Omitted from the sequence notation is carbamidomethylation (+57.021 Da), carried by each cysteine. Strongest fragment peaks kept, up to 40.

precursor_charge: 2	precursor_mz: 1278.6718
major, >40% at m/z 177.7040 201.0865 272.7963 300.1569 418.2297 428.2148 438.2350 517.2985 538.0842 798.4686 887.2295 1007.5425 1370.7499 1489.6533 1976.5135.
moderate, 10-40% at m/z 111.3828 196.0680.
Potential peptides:
- AEVAGVESVICAPFTNLPALVEAAK, 0.90
Modified residues: only the fixed ones
Error: -0.6 ppm
Backbone bonds with an ion: 7 of 24
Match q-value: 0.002
Explained peaks:
418.23	y4
517.30	y5
798.47	y8
1370.75	y13
201.09	b2
300.16	b3
428.21	b5

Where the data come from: Digestion of the proteins employed trypsin. Measurements were performed with Q Exactive as the instrument. Peaks come from MaxQuant's processed lists, in which most multiply charged fragments are given as 1+.